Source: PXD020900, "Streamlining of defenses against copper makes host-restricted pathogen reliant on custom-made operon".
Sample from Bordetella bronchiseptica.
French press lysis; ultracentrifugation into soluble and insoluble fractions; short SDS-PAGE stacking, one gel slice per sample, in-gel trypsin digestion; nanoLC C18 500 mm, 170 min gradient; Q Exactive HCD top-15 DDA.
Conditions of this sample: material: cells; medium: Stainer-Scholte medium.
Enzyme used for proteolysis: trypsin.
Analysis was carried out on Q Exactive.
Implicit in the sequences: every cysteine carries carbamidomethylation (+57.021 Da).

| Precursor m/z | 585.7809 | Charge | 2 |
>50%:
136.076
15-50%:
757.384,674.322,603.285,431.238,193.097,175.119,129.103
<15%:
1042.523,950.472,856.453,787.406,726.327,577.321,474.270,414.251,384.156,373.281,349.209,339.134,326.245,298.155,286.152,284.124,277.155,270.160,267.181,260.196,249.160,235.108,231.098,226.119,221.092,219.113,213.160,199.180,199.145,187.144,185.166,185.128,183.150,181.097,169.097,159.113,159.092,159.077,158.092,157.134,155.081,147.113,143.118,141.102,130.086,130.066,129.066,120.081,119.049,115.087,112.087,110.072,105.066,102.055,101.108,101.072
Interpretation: GYYLAGDGAQR (99%)
PTMs: none
Chemical formula: C51H75N15O17
Calculated monoisotopic mass: 1169.5465 Da
Precursor error: +0.6 ppm
Share of listed intensity explained: 55%
Backbone bonds with an ion: 6 of 10
Precursor neutral mass: 1169.547 Da
Assigned peaks: 136.076 = imm Y | 674.322 = y7 | 175.119 = y1 | 431.238 = y4 | 193.097 = a2 | 603.285 = y6 | 787.406 = y8 | 249.160 = int. YL-CO | 221.092 = b2 | 384.156 = b3 | 101.072 = imm Q | 950.472 = y9 | 158.092 = y1-NH3 | 112.087 = imm R-NH3 | 286.152 = y2-NH3 | 277.155 = int. YL | 185.128 = int. LA | 129.066 = int. AG | 157.134 = int. LA-CO
Looks chimeric with: KWVPADVAER (2+, m/z 585.82): 414.251 = b3 | 474.270 = y4 | 757.384 = y7 | 856.453 = y8